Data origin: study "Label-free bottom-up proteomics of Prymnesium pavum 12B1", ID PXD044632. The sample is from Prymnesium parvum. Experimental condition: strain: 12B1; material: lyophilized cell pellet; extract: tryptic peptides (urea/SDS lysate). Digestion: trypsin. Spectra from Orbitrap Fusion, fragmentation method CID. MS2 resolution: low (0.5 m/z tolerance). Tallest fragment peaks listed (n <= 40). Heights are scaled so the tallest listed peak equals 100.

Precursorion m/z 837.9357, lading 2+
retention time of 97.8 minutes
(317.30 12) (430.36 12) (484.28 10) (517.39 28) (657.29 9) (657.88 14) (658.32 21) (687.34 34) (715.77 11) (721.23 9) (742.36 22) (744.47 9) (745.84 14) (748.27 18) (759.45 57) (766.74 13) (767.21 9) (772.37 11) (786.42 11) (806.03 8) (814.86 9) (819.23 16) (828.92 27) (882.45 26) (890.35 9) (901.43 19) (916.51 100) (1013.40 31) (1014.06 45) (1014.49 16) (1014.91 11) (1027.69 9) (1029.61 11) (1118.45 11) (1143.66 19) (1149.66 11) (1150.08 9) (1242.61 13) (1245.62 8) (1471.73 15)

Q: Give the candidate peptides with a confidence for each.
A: AAELM[+15.9949]NIGGDGLSLLGK, 0.99

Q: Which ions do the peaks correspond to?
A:
| m/z | ion |
|---|---|
| 317.30 | y3 |
| 430.36 | y4 |
| 517.39 | y5 |
| 687.34 | y7 |
| 742.36 | b7-NH3 |
| 759.45 | b7 |
| 767.21 | y15²⁺ |
| 828.92 | prec-H2O²⁺ |
| 916.51 | y10 |
| 1029.61 | y11 |
| 1143.66 | y12 |
| 1245.62 | b13 |
| 1471.73 | b15 |

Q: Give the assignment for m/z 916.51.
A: That's y10 at m/z 916.51, in other words the last 10 residues (GGDGLSLLGK), charge 1+.

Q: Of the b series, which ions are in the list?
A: b7, b13 and b15.

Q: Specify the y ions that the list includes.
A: y3, y4, y5, y7, y10, y11, y12 and y15.

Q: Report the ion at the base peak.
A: m/z 916.51 is assigned as y10, that is, the last 10 residues (GGDGLSLLGK), charge 1+.